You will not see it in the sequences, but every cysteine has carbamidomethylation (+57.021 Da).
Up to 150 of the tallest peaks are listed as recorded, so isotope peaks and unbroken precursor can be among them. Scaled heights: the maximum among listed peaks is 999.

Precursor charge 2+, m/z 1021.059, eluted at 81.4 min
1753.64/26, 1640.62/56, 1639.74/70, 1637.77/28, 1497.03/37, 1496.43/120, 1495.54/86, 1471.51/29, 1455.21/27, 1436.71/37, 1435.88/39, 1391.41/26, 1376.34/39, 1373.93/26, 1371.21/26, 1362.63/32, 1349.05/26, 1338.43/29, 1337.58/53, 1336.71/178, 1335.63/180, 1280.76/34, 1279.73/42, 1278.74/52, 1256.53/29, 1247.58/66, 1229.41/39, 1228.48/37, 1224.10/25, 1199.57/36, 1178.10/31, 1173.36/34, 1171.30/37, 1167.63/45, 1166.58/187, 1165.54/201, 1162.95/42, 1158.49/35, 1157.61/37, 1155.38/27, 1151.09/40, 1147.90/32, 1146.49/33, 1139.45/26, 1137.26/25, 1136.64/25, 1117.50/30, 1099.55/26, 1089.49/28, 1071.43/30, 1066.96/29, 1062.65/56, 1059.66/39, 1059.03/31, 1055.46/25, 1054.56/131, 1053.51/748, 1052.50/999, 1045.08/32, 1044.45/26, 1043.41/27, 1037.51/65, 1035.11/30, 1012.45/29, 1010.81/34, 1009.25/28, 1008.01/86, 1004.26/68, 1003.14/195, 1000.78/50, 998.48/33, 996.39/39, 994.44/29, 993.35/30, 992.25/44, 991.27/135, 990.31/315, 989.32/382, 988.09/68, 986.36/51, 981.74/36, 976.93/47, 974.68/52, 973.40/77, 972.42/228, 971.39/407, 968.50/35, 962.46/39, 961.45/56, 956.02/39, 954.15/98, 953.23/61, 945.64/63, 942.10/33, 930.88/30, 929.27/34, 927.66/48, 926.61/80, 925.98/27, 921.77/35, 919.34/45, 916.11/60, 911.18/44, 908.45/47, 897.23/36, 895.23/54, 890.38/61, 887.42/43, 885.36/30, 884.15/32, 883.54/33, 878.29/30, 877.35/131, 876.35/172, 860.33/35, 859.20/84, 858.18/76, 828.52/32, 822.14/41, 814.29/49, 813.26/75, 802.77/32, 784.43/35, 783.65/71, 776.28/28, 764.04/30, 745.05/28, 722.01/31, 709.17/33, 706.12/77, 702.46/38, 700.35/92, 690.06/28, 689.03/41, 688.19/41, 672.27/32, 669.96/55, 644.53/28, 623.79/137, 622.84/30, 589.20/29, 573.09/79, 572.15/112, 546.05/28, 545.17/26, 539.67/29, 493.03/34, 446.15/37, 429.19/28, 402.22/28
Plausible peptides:
1. TSEMSAVGLLPAALQGINIR (prob. 99%)
Elemental formula: C88H153N25O28S | Theoretical neutral mass: 2040.1038 Da | Intensity explained: 44% | Backbone bonds with an ion: 8 of 19 | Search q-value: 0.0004 | Neutral mass: 2040.103 Da
Peak annotations:
mz,ion
572.15,y5
700.35,y6
813.26,y7
1052.50,y10
1165.54,y11
1278.74,y12
1335.63,y13
706.12,b7
876.35,b9
989.32,b10
1228.48,b13
1639.74,b17
688.19,b7-H2O
858.18,b9-H2O
859.20,b9-NH3
971.39,b10-H2O
1139.45,b12-H2O
814.29,y7 M+1
860.33,b9-NH3 M+1
972.42,b10-H2O M+1
1053.51,y10 M+1
1166.58,y11 M+1
1279.73,y12 M+1
1336.71,y13 M+1
1640.62,b17 M+1

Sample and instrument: The digestion used trypsin. Fragmentation used: CID. Fragment m/z values are accurate only to about 0.5.